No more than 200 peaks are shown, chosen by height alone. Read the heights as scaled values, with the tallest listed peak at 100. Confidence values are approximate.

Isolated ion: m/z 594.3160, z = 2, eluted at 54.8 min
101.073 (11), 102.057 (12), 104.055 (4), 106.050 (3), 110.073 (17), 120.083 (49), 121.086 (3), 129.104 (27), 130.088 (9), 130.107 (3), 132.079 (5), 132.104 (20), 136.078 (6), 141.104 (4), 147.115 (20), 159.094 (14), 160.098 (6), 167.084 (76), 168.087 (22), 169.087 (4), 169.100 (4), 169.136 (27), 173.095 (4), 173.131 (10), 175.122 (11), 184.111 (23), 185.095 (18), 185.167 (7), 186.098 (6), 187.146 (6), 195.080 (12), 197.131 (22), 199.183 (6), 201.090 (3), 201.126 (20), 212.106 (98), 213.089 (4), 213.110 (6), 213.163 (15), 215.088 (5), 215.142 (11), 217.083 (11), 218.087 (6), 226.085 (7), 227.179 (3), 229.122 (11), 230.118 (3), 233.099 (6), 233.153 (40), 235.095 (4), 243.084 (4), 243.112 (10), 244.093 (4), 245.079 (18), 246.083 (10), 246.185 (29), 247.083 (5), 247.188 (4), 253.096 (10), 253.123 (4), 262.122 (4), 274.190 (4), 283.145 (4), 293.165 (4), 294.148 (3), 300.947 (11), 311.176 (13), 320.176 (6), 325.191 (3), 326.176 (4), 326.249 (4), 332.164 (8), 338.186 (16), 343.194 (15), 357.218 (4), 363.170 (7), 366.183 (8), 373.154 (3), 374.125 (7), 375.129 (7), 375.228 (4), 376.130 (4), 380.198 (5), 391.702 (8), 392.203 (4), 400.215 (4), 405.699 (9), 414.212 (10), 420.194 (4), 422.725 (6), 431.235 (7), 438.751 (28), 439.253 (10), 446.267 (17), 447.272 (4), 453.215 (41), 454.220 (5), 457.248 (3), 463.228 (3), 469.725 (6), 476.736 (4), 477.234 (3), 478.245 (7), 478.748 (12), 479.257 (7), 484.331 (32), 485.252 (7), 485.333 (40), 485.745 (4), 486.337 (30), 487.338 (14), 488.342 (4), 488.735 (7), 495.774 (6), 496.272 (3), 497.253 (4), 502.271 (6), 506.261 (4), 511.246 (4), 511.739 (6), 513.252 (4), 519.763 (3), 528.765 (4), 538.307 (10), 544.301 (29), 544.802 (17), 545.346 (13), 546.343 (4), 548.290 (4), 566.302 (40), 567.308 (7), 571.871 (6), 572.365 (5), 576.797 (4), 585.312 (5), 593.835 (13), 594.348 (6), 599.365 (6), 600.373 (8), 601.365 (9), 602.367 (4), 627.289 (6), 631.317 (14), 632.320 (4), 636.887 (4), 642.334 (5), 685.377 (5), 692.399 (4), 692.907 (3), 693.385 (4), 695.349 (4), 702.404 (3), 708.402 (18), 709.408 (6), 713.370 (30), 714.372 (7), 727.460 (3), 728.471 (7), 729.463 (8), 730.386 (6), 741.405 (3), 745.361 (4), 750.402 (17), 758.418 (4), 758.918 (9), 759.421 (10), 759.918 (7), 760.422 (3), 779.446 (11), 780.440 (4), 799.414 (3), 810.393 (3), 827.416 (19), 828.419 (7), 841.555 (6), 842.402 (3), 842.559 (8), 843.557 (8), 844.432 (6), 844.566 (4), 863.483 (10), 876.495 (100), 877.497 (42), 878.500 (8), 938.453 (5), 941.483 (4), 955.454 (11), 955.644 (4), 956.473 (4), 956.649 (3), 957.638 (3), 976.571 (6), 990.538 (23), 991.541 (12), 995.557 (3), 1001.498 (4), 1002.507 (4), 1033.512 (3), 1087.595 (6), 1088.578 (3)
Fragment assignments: y1 = 132.104, y2 = 233.153, b2 = 201.126, b3 = 338.186, b4 = 453.215, b5 = 566.302, b6 = 713.370, b7 = 827.416, b7(2+) = 414.212, b8(2+) = 478.245, b9(2+) = 528.765, y2-H2O = 215.142, y4-H2O = 457.248, y8-H2O(2+) = 485.252, y8-NH3(2+) = 485.745, b3-H2O = 320.176, b5-H2O = 548.290, b7-NH3 = 810.393, b7-NH3(2+) = 405.699, b8-NH3 = 938.453, b8-NH3(2+) = 469.725, b9-H2O(2+) = 519.763, a2 = 173.131, a5 = 538.307, a6 = 685.377, p-H2O(2+) = 585.312, internal-LHD = 366.183, internal-HDIF = 513.252, imm Q = 101.073, imm H = 110.073, imm F = 120.083, imm F M+1 = 121.086, b4 M+1 = 454.220, b5 M+1 = 567.308, b6 M+1 = 714.372, b7 M+1 = 828.419
Suggested sequence: SLHDIFNQTL 99%
PTMs: none
Chemical formula: C53H82N14O17
Monoisotopic mass: 1186.5982 Da
Precursor mass error: +16.2 ppm
Explained intensity: 22%
Cleavages seen: 8 of 9
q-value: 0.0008
Neutral mass: 1186.617 Da

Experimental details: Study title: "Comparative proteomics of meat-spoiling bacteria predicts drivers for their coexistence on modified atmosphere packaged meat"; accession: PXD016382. Recorded for this sample: material: bacterial cells; medium: meat simulation medium; time: exponential growth phase. The protease here was trypsin. Which instrument and fragmentation? Q Exactive HF-X and HCD.